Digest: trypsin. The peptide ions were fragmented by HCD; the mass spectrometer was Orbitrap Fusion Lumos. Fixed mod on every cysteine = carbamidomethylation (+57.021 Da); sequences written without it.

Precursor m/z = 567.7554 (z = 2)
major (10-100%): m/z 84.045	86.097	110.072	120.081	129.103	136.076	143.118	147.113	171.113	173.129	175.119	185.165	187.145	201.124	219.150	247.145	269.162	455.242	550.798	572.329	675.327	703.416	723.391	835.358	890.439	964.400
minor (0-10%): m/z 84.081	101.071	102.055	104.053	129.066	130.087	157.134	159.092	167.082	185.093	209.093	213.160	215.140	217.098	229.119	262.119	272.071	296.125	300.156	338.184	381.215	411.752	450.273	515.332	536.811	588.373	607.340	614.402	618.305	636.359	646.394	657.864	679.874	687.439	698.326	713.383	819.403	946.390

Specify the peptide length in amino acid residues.
Residues: 9.

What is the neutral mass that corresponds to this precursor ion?
Using (m/z − 1.00728) × 2, the mass is 1133.496 Da.

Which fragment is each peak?
269.16 (y2 +HL); 455.24 (y3 +W); 618.31 (y4 +Y); 675.33 (y5 +G); 835.36 (y6 +C); 964.40 (y7 +E); 171.11 (b2 +AV); 300.16 (b3 +E); 946.39 (y7-H2O); 143.12 (a2); 84.05 (imm E-H2O); 86.10 (imm L/I); 102.06 (imm E); 110.07 (imm H); 136.08 (imm Y); 159.09 (imm W)

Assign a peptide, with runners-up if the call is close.
AVECGYWHL
Conf.: 0.99

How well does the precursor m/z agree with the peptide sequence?
The calculated m/z equals 567.7555; accordingly, the error equals -0.1 ppm.

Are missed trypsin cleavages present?
Zero missed sites.